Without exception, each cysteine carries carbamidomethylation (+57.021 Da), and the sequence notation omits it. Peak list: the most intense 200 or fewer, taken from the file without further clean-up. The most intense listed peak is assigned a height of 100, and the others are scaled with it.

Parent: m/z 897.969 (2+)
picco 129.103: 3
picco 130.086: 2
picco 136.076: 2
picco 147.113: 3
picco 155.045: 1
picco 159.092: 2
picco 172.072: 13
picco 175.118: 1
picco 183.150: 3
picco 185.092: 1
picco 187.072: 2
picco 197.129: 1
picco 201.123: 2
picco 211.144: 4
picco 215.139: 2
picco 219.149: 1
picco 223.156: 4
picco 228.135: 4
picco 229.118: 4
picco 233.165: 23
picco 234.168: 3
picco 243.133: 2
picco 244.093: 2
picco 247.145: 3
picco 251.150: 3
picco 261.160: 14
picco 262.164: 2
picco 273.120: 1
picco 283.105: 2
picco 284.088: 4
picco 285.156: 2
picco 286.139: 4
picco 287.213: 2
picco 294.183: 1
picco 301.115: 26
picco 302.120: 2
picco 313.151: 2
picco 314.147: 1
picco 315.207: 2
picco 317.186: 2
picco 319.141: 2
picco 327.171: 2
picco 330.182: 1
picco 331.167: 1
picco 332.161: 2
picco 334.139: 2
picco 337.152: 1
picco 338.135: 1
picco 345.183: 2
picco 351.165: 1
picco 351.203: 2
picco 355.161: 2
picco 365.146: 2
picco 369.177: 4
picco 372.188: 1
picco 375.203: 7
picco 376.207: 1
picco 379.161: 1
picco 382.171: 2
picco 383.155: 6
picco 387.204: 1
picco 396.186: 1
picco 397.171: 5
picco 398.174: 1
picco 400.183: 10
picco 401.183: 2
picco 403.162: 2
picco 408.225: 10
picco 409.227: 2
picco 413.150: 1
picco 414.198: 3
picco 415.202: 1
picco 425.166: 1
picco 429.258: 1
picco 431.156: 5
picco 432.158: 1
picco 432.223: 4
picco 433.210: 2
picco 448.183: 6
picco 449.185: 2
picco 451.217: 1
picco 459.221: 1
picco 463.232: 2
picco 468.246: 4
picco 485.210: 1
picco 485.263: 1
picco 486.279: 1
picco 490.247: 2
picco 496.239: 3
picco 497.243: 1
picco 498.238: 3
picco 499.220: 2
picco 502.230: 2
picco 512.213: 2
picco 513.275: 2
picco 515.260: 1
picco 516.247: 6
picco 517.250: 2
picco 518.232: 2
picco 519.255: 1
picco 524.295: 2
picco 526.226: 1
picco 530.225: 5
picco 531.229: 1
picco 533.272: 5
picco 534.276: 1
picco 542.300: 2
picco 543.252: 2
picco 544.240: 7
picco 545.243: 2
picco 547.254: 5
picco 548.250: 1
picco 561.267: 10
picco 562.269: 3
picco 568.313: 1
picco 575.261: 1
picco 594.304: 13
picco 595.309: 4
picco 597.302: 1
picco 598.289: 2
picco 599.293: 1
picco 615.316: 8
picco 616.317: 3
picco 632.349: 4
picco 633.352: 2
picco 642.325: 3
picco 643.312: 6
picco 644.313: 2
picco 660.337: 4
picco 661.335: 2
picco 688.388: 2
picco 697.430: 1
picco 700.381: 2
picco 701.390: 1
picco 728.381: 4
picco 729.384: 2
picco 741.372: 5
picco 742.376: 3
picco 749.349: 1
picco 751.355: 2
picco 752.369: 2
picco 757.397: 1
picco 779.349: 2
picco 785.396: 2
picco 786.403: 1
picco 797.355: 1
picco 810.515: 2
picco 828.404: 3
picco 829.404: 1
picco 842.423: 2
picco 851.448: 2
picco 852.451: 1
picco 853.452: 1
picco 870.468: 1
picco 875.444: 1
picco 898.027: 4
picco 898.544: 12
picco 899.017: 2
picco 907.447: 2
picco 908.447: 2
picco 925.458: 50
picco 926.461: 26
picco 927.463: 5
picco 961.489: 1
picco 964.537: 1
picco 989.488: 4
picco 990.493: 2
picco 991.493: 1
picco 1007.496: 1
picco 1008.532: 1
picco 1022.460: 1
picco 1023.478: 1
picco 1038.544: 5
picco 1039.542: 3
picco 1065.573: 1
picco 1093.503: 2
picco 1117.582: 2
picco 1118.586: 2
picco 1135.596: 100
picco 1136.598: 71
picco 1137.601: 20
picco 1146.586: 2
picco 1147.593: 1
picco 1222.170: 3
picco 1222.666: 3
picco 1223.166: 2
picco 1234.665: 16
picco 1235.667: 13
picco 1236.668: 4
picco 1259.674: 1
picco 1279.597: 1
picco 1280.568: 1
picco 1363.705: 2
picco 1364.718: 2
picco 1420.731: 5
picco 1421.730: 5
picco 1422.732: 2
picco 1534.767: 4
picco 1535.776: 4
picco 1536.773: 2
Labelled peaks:
y1-H2O 129.10
y1-NH3 130.09
y1 147.11
W immonium 159.09
int(NG) 172.07
int(PL-CO) 183.15
int(PS) 185.09
int(GE) 187.07
int(VP) 197.13
int(EV-CO) 201.12
int(PL) 211.14
int(LN) 228.14
int(EV) 229.12
a2 233.17
a2 M+1 234.17
b2 261.16
b2 M+1 262.16
int(NGE-H2O) 283.11
int(LNG) 285.16
int(GEV) 286.14
y2 294.18
int(NGE) 301.12
int(NGE) M+1 302.12
int(PSF-H2O) 314.15
int(PSF) 332.16
y3 351.20
b3 375.20
b3 M+1 376.21
int(NGEV) 400.18
int(NGEV) M+1 401.18
y4 408.23
y4 M+1 409.23
int(LNGE) 414.20
int(LNGE) M+1 415.20
b4 432.22
y8++ 463.23
int(PSFW) 518.23
a5 533.27
a5 M+1 534.28
int(PLPSF) 542.30
b5-H2O 543.25
b5-NH3 544.24
b5-NH3 M+1 545.24
b5 561.27
b5 M+1 562.27
int(PSFWG) 575.26
y5 594.30
y5 M+1 595.31
a6 632.35
a6 M+1 633.35
b6-H2O 642.33
b6-NH3 643.31
b6-NH3 M+1 644.31
b6 660.34
b6 M+1 661.34
int(PLPSFW) 728.38
int(PLPSFW) M+1 729.38
y6 741.37
y6 M+1 742.38
y7 828.40
y7 M+1 829.40
b8-NH3 853.45
b8 870.47
y8-H2O 907.45
y8-H2O M+1 908.45
y8 925.46
y8 M+1 926.46
y8 M+2 927.46
y9 1038.54
y9 M+1 1039.54
y10-H2O 1117.58
y10-H2O M+1 1118.59
y10 1135.60
y10 M+1 1136.60
y10 M+2 1137.60
y11 1234.67
y11 M+1 1235.67
y11 M+2 1236.67
y12 1363.71
y12 M+1 1364.72
y13 1420.73
y13 M+1 1421.73
y13 M+2 1422.73
y14 1534.77
y14 M+1 1535.78
y14 M+2 1536.77
Candidates, best first:
  FLNGEVPLPSFWGGFK	confident, 99%
Modified residues: none
Calculated monoisotopic mass: 1793.9141 Da
Bond coverage: 14 of 15
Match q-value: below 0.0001
Protein match: Pyridoxine/pyridoxamine 5'-phosphate oxidase (pdxH, Q7N3W5)
Protein positions: 166-181
Species: Photorhabdus laumondii
Neutral mass: 1793.923 Da
Residues the ladder does not order: F1-L2

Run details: Species sampled: Photorhabdus laumondii. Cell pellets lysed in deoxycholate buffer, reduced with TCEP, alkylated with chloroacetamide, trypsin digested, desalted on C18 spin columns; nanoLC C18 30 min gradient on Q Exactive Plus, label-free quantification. The proteins were cleaved with trypsin.